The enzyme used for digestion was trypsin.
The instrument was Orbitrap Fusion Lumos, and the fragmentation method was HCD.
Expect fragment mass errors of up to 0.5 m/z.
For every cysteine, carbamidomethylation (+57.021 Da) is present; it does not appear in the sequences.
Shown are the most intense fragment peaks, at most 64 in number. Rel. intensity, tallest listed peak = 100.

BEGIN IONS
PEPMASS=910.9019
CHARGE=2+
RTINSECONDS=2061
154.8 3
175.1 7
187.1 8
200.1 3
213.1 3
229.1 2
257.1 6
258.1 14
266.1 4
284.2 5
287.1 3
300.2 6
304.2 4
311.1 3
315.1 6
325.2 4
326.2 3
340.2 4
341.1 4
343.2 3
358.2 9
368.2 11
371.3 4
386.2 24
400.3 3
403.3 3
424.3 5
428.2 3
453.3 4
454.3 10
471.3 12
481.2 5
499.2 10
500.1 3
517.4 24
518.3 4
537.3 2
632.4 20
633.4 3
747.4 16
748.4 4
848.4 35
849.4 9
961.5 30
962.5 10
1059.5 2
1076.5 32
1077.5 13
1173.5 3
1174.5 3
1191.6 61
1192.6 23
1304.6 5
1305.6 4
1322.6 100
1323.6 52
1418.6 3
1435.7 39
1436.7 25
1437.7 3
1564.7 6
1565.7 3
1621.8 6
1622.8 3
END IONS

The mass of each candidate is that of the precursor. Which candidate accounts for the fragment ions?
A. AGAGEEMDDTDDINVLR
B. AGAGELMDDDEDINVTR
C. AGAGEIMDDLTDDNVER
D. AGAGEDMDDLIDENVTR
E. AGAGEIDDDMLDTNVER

C. b and y ions matched: 7 for A, 13 for B, 21 for C, 10 for D and 14 for E.

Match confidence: 99%
Fragment annotation: {"175.1": "y1", "200.1": "b3", "229.1": "a4", "257.1": "b4", "287.1": "y2-17", "304.2": "y2", "358.2": "a5", "368.2": "b5-18", "386.2": "b5", "403.3": "y3", "471.3": "a6", "499.2": "b6", "500.1": "b6 13C", "517.4": "y4", "518.3": "y4 13C", "632.4": "y5", "633.4": "y5 13C", "747.4": "y6", "748.4": "y6 13C", "848.4": "y7", "849.4": "y7 13C", "961.5": "y8", "962.5": "y8 13C", "1059.5": "y9-17", "1076.5": "y9", "1077.5": "y9 13C", "1173.5": "y10-18", "1191.6": "y10", "1192.6": "y10 13C", "1322.6": "y11", "1323.6": "y11 13C", "1435.7": "y12", "1436.7": "y12 13C", "1564.7": "y13", "1565.7": "y13 13C", "1621.8": "y14", "1622.8": "y14 13C"}